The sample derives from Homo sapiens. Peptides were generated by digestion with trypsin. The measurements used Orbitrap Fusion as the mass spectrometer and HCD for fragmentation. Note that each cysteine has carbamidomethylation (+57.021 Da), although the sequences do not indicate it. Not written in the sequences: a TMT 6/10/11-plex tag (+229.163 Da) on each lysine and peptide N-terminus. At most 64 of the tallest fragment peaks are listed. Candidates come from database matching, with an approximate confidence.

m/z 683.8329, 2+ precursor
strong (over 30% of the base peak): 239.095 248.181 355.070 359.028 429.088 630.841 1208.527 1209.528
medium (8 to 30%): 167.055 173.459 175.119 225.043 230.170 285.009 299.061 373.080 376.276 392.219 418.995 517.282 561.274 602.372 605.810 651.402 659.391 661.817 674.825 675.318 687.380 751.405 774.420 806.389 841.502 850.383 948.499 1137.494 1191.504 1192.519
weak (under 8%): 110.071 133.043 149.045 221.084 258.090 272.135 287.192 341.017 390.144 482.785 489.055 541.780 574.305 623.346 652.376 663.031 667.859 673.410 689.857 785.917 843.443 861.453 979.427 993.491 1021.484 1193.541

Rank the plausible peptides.
GTEGLSSCGNR (very strong)

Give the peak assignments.
- 133.04: imm. C(cam)
- 175.12: y(1)
- 230.17: intact tag
- 272.14: y(2)-NH3
- 287.19: b(1)
- 517.28: b(3)
- 574.31: b(4)
- 674.83: parent-H2O++
- 675.32: parent-NH3++
- 774.42: b(6)
- 843.44: b(7)-H2O
- 850.38: y(8)
- 861.45: b(7)
- 979.43: y(9)
- 993.49: a(8)
- 1021.48: b(8)

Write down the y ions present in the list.
y1, y8 and y9.

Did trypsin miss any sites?
Zero missed sites.